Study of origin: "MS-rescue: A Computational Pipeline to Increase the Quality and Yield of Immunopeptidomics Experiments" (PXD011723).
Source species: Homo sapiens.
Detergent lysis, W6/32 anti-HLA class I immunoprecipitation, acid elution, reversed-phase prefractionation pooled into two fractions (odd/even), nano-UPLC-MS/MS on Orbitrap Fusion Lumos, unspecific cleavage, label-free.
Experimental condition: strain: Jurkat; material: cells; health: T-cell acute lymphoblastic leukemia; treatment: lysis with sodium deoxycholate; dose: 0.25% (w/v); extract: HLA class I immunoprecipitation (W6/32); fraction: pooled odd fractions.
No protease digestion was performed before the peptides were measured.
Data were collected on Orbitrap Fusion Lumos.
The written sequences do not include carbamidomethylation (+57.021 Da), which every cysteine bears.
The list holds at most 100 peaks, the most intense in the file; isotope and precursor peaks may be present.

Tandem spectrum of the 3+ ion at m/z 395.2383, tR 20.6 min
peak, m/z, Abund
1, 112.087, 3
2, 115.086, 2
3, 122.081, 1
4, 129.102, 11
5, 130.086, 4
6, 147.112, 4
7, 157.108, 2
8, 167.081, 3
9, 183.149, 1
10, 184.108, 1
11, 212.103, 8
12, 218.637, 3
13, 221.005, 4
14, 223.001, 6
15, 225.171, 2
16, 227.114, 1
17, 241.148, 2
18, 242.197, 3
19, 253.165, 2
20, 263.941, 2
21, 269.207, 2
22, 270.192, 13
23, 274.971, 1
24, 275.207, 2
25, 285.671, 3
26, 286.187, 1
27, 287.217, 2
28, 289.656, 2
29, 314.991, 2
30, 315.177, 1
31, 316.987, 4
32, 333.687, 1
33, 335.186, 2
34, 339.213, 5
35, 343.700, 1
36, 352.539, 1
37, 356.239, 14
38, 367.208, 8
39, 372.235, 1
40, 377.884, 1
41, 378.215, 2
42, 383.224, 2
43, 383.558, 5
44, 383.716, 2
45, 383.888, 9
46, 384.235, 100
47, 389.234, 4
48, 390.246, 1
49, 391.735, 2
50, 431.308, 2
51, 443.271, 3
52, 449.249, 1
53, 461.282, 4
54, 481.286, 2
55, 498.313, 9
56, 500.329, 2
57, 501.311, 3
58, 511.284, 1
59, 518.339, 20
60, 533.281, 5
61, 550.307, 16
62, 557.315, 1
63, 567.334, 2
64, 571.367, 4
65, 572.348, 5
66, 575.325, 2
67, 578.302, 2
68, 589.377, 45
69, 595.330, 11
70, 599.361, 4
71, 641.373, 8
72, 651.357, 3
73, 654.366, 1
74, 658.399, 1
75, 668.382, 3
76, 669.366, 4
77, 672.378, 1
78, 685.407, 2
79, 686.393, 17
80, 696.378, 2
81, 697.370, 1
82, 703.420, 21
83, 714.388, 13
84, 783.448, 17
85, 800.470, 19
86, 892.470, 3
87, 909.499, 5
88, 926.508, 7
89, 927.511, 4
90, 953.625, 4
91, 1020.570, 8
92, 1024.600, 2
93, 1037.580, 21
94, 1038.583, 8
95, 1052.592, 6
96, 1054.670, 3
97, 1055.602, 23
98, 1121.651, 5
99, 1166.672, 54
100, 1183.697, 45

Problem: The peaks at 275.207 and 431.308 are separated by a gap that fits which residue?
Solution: gap=156.101; residue=arginine (R); residue mass=156.101

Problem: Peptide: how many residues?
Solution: Residue count: 10.

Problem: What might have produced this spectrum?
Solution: RLNPNASRKK (confidence 0.99)

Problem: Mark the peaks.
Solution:
R-NH3 immonium 112.087
y1-H2O 129.102
y1-NH3 130.086
y1 147.112
b3-NH3++ 184.108
int NP 212.103
b4++ 241.148
a2 242.197
b2-NH3 253.165
b2 270.192
y2 275.207
y5-H2O++ 286.187
b5-NH3++ 289.656
int ASR 315.177
b6++ 333.687
y6-NH3++ 343.700
a3 356.239
b3-NH3 367.208
int SRK 372.235
b3 384.235
parent-H2O+++ 389.234
y7-H2O++ 391.735
y3 431.308
int ASRK 443.271
y8-NH3++ 449.249
b4 481.286
y4-H2O 500.329
y4-NH3 501.311
y4 518.339
a5 567.334
y5-H2O 571.367
y5-NH3 572.348
b5-NH3 578.302
y5 589.377
b5 595.330
int PNASRK 654.366
y6-H2O 685.407
y6-NH3 686.393
y6 703.420
y7-NH3 783.448
y7 800.470
b8-NH3 892.470
b8 909.499
b9-NH3 1020.570
parent 1183.697

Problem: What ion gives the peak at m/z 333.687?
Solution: For m/z 333.687, the assignment is b6++: the first 6 residues (RLNPNA), charge 2+.